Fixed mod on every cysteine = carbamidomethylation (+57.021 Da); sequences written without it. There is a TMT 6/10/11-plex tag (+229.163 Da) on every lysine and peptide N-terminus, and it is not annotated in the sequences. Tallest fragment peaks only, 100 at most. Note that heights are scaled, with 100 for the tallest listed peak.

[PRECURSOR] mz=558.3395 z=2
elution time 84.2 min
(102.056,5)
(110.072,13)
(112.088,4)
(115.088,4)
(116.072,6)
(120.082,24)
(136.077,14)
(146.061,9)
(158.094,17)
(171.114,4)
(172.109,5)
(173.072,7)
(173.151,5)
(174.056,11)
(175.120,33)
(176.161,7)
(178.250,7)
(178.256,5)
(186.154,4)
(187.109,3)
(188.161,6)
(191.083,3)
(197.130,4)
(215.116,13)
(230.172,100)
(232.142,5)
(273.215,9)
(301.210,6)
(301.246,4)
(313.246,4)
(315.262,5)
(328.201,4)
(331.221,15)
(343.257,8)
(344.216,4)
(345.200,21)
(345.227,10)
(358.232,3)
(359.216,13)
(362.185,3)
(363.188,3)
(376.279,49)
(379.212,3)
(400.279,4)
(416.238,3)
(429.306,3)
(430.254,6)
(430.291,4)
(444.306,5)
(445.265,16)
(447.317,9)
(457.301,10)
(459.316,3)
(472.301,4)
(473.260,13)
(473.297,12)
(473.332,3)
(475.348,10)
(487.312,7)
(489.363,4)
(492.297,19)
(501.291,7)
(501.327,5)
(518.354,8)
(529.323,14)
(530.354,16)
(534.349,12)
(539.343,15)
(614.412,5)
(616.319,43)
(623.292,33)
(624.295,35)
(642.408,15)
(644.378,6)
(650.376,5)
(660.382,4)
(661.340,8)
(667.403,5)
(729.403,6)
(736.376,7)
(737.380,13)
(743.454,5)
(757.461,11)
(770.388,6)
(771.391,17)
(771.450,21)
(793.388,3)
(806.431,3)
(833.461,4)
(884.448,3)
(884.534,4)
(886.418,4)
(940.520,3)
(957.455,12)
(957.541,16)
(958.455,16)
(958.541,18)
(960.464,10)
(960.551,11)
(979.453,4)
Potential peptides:
  ELGLELGR - very strong
PTMs: only the fixed ones
Precursor error: +8.5 ppm
Backbone bonds with an ion: 7 of 7
Order not fixed by the main ion series: none
Annotated peaks: cleaved tag = 230.172; y1 = 175.120; b5 = 771.450; y1-NH3 = 158.094; b4 = 642.408; a1 = 331.221; b3 = 529.323; b1 = 359.216; y2-NH3 = 215.116; y7 = 757.461; y3 = 345.227; y6 = 644.378; a5 = 743.454; a3 = 501.327; a4 = 614.412; a2 = 444.306; y2 = 232.142; imm E = 102.056; imm R-NH3 = 112.088; y3-NH3 = 328.201; b2 = 472.301; b6 = 884.534

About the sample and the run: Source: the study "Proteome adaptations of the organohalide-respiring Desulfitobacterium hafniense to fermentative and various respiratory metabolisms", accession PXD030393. The biological material was derived from Desulfitobacterium hafniense DCB-2. Digestion: trypsin. The instrument in this experiment was Orbitrap Fusion Lumos; ions were fragmented by HCD.